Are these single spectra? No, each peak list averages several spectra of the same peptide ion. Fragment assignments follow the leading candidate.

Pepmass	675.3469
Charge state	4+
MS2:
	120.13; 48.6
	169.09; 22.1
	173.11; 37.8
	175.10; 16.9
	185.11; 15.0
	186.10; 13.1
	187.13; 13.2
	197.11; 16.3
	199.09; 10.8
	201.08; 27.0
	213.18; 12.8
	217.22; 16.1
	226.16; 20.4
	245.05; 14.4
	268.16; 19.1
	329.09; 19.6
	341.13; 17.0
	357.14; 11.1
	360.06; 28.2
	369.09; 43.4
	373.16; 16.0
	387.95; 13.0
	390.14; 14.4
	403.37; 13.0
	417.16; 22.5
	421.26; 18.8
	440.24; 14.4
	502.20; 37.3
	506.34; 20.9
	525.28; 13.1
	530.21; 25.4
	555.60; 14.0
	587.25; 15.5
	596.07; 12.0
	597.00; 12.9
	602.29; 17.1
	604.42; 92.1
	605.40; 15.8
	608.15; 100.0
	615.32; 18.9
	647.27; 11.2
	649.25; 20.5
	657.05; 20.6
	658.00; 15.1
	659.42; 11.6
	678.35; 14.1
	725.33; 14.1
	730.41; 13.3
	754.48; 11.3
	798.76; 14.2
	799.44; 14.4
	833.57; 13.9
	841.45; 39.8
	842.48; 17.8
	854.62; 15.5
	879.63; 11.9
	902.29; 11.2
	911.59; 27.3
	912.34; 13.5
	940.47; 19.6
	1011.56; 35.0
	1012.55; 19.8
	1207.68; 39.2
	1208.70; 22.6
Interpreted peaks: 120.13 (immonium F), 173.11 (a2), 175.10 (y1), 201.08 (b2), 417.16 (a4), 421.26 (y7^2), 440.24 (y3), 506.34 (y9^2), 604.42 (y11^2), 608.15 (y16^3), 725.33 (y13^2), 730.41 (b7), 754.48 (y6), 841.45 (y7), 842.48 (y7+i), 911.59 (y16^2), 940.47 (y8), 1011.56 (y9), 1012.55 (y9+i), 1207.68 (y11), 1208.70 (y11+i)
Top candidate: AEPFDGIFPQM[Oxidation]ELPVAVSSQVHKR
Estimated confidence: 99%
Modifications: oxidation on M11
Molecular formula: C121H188N32O36S
Calculated mass: 2697.3585 Da
Intensity explained: 48%
Backbone bonds with an ion: 11 of 23
Residues whose order the peaks leave open: A1-E2, P3-I7, P9-M11, E12-L13, P14-V15, S19-V21, H22-K23

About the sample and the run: The sample originates from Zea mays. The fragments were produced by HCD. MS2 resolution: low (0.5 m/z tolerance).